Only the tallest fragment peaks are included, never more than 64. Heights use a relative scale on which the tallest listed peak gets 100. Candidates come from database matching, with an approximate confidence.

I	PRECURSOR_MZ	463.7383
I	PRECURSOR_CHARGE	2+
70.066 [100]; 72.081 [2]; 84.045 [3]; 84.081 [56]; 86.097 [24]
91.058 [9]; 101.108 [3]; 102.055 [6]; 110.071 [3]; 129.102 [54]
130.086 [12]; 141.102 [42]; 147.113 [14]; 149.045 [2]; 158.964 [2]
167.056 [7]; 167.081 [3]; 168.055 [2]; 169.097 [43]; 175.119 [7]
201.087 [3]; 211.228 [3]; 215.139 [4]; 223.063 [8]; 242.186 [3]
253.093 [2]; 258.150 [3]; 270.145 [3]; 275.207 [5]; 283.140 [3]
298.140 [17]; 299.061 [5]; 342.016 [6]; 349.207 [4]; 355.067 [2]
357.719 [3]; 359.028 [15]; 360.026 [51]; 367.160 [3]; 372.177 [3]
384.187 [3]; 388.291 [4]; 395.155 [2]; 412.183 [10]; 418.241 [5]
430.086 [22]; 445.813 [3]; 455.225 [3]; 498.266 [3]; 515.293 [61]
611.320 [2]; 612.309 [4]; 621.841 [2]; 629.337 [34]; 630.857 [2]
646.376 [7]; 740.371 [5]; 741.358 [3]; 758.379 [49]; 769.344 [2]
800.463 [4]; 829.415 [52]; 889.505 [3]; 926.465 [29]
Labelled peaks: y1+ = 175.12, y4+ = 418.24, y5+ = 515.29, y5++ = 258.15, y6+ = 629.34, y7+ = 758.38, y8+ = 829.42, b2+ = 169.10, b3+ = 298.14, b4+ = 412.18, y5-NH3+ = 498.27, y6-H2O+ = 611.32, y6-NH3+ = 612.31, y7-H2O+ = 740.37, y7-NH3+ = 741.36, b4-NH3+ = 395.16, a2+ = 141.10, a3+ = 270.15, a4+ = 384.19, p-NH3++ = 455.23, p+ = 926.47, int(AE) = 201.09, Imm-P = 70.07, Imm-V = 72.08, Imm-E-H2O = 84.05, Imm-E = 102.06
Best candidate: PAENPSGVR
How sure: very high, 99%
Alternative assignments: nothing close
Modified residues: none
Theoretical neutral mass: 925.4617 Da
Precursor error: +0.3 ppm
Intensity explained: 58%
Protein match: Putative sensor protein (NVIE_001950, A0A060HFL5)
Position in protein: 27-35
Protein's organism: Nitrososphaera viennensis
Precursor neutral mass: 925.462 Da
Order not shown by the fragments: S6-V8

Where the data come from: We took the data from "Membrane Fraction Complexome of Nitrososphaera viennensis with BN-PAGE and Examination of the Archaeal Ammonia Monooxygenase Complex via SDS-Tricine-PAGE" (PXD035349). The analysed material came from Nitrososphaera viennensis EN76. Conditions of this sample: strain: EN76; material: membrane fraction; medium: freshwater medium with ammonium chloride and pyruvate; setting: continuous bioreactor culture; extract: n-dodecyl-beta-D-maltoside solubilised membrane proteins, gel bands. Digest: trypsin. What were the spectra measured on? Q Exactive HF. Peaks come from MaxQuant's processed lists, in which most multiply charged fragments are given as 1+.